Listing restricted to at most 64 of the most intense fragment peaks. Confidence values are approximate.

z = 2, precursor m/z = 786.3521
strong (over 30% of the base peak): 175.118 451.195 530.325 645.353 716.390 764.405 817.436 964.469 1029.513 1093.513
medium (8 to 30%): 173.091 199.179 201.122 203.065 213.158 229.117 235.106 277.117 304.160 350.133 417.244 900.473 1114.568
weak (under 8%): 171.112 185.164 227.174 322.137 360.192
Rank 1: SN[+0.9840]FQEM[+15.9949]TADLLER at M+1
Match confidence: toss-up
Alternative assignments: SN[+0.9840]FQ[+0.9840]EM[+15.9949]TADLLER [long shot]
Deamidation and a 13C precursor both add about 1 Da.
Neutral mass: 1570.690 Da (M+1 peak)
Assigned peaks (top candidate): TA internal at 173.091 | y1 at 175.118 | LL-CO internal at 199.179 | DL-CO internal at 201.122 | b2 at 203.065 | LL internal at 227.174 | DL internal at 229.117 | y2 at 304.160 | a3 at 322.137 | b3 at 350.133 | y3 at 417.244 | y4 at 530.325 | y5 at 645.353 | y6 at 716.390 | y7 at 817.436 | y8-CH4SO at 900.473 | y8 at 964.469 | y9-CH4SO at 1029.513 | y9 at 1093.513

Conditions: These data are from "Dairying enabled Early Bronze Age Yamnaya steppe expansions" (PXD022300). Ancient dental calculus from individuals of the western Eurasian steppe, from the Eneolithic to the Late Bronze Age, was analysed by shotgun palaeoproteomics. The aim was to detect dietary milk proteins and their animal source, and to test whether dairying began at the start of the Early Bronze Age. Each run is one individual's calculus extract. Conditions of this sample: organism: Homo sapiens; material: dental calculus (ancient). The digest was prepared with trypsin. The mass spectrometer was Q Exactive HF.